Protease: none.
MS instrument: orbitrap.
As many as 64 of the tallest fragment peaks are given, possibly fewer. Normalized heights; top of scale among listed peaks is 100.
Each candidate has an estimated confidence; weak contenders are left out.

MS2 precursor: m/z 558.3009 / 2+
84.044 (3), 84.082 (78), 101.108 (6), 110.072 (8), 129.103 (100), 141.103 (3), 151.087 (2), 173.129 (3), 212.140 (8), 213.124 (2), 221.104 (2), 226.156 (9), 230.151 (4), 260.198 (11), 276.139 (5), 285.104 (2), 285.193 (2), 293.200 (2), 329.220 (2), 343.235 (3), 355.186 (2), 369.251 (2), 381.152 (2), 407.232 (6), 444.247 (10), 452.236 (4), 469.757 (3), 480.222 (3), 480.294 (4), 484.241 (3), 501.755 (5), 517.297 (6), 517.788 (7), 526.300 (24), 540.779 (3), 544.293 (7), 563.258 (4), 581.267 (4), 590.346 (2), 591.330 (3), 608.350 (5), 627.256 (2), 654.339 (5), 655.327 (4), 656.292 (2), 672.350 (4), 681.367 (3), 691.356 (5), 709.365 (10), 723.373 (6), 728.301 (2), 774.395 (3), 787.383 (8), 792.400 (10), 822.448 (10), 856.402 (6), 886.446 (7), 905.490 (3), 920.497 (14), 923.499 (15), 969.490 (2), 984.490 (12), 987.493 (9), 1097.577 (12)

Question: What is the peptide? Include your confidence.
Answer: KTVDQHM(+15.99)KL
Estimated probability: 0.99

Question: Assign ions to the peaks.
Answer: 84.044: immonium Q-NH3; 84.082: immonium K-NH3; 101.108: a1+; 110.072: immonium H; 212.140: b2-H2O+; 213.124: b2-NH3+; 230.151: b2+; 260.198: y2+; 329.220: b3+; 343.235: y3-CH4SO+; 355.186: b6++; 381.152: DQH internal; 407.232: y3+; 444.247: b4+; 480.222: VDQH internal; 480.294: y4-CH4SO+; 484.241: b8-NH3++; 526.300: parent-CH4SO++; 544.293: y4+; 608.350: y5-CH4SO+; 655.327: y5-NH3+; 672.350: y5+; 681.367: a6+; 691.356: b6-H2O+; 709.365: b6+; 787.383: y6+; 792.400: b7-CH4SO+; 822.448: y7-CH4SO+; 856.402: b7+; 886.446: y7+; 920.497: b8-CH4SO+; 923.499: y8-CH4SO+; 969.490: y8-H2O+; 984.490: b8+; 987.493: y8+

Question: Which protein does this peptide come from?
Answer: Transcriptional regulator QRICH1 (QRICH1, Q2TAL8), residues 637 to 645.